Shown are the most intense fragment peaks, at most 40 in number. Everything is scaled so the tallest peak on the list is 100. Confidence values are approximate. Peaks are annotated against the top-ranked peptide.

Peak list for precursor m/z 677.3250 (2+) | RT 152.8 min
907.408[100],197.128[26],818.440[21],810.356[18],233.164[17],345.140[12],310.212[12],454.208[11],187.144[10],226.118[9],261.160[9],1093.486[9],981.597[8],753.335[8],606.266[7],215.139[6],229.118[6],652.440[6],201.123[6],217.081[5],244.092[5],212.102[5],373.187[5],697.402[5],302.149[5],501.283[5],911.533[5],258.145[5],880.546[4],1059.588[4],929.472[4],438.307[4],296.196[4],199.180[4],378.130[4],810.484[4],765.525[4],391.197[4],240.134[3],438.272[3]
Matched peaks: 606.266 y(5) | 753.335 y(6) | 810.356 y(7) | 907.408 y(8) | 454.208 y(8)++ | 1093.486 y(9) | 261.160 b(2) | 233.164 a(2) | 244.092 int(EN) | 302.149 int(PGF)
Peptide: FLWPGFGENMR
Reliability: 0.99
Mods: none; Formula: C64H88N16O15S; Calculated mass: 1352.6336 Da; Mass error: +1.4 ppm; Intensity explained: 48%; From protein: Phosphoenolpyruvate carboxykinase [GTP] (pckG, Q8KAD1); Position in protein: 507-517; Neutral mass: 1352.635 Da; Order taken from the database: F1-L2, G7-R11

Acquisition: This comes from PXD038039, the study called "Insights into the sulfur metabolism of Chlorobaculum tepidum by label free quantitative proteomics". Source organism: Chlorobaculum tepidum TLS. Conditions of this sample: material: whole cell lysate; time: 20 hours post incubation. Protease used: trypsin. Fragmented using HCD.